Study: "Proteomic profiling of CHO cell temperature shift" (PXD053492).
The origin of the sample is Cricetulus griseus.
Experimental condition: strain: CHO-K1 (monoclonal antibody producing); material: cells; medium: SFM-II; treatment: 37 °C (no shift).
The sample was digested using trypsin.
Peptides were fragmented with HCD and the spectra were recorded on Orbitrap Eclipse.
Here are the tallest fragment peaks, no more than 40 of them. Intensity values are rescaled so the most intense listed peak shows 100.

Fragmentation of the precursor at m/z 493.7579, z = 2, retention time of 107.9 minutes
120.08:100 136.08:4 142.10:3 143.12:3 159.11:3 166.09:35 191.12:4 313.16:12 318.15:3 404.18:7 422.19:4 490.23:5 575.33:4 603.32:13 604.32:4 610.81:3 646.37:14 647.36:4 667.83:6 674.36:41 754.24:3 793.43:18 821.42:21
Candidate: GRFELAFF 0.98
PTMs: none | Molecular formula: C49H67N11O11 | Error: -0.9 ppm | Matched intensity: 79% | Bonds covered: 4 of 7 | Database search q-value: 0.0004 | From protein: Mitochondrial import inner membrane translocase subunit TIM23 (LOC100768872, A0A8C2QNX5) | Protein positions: 71-78 | Measured neutral mass: 985.501 Da | Termini: one end was not made by the enzyme | Order not fixed by the main ion series: G1-E4
Peak labels: 120.08 immonium F | 166.09 y1 | 313.16 y2 | 490.23 b4 | 575.33 a5 | 603.32 b5 | 674.36 b6 | 793.43 a7 | 821.42 b7